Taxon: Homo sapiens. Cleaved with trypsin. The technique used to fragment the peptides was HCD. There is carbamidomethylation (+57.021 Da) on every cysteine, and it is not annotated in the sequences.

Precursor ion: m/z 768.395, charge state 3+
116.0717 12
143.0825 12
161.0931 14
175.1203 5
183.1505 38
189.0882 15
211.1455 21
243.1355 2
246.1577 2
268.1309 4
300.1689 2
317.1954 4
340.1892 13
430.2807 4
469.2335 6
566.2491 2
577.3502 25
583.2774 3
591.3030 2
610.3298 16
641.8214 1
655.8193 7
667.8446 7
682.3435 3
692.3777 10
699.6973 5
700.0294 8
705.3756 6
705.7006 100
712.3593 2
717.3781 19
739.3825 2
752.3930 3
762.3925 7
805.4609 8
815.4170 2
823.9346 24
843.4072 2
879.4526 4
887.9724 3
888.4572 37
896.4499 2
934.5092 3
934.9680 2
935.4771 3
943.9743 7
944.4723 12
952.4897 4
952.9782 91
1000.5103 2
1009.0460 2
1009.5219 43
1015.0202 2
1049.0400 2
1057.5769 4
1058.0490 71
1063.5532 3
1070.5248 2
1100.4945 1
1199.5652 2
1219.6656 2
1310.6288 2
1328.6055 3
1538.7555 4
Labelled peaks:
175.1203 y1
246.1577 y2
317.1954 y3
430.2807 y4
577.3502 y5
692.3777 y6
805.4609 y7
934.5092 y8
1063.5532 y9
610.3298 y10(2+)
667.8446 y11(2+)
717.3781 y12(2+)
823.9346 y14(2+)
888.4572 y15(2+)
952.9782 y16(2+)
1009.5219 y17(2+)
1058.0490 y18(2+)
705.7006 y18(3+)
739.3825 y19(3+)
189.0882 b2
300.1689 y3-NH3
815.4170 y14-NH3(2+)
879.4526 y15-H2O(2+)
943.9743 y16-H2O(2+)
944.4723 y16-NH3(2+)
1000.5103 y17-H2O(2+)
1049.0400 y18-H2O(2+)
268.1309 b3-H2O
161.0931 a2
762.3925 precursor-H2O(3+)
143.0825 internal AA
183.1505 internal PL-CO
211.1455 internal PL
243.1355 internal LE
340.1892 internal PLE
469.2335 internal PLEE
583.2774 internal PLEEN
682.3435 internal PLEENV
Peptide candidates:
#1 STPLEENVVDREQ(deam)IDFLAAR - 0.99
Modifications: deamidation on Q13
Elemental formula: C99H159N27O36
Bond coverage: 18 of 19
Residues the ladder does not order: N7-V8